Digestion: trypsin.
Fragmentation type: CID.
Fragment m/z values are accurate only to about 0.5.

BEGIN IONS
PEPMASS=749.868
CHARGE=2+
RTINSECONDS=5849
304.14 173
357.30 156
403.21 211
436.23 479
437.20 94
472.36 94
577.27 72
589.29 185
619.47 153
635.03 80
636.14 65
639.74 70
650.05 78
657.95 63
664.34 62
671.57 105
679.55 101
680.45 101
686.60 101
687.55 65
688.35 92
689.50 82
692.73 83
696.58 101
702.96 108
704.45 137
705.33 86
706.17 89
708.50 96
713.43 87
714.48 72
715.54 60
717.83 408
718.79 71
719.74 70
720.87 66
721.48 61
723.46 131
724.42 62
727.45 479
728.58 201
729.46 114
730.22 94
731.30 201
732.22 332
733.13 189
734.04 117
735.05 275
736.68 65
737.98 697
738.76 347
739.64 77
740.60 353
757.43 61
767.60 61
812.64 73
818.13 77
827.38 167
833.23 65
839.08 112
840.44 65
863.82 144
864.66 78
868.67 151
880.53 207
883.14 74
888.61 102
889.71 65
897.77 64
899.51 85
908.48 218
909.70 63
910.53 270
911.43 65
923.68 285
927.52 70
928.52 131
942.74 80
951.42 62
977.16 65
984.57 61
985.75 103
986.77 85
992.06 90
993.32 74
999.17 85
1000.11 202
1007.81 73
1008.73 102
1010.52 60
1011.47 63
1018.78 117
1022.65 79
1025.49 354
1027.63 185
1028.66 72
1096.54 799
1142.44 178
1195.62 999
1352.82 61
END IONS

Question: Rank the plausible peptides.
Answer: (+57.02)-VM(+15.99)VADYQFDPLK
Chance of being right: 0.85

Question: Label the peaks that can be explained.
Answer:
m/z 1195.62: y10
m/z 1096.54: y9
m/z 1025.49: y8
m/z 740.60: parent-H2O++
m/z 910.53: y7
m/z 403.21: b3
m/z 880.53: b7
m/z 589.29: b5
m/z 1142.44: b9
m/z 304.14: b2
m/z 357.30: y3
m/z 619.47: y5
m/z 472.36: y4
m/z 911.43: y7 isotope
m/z 1010.52: b8-NH3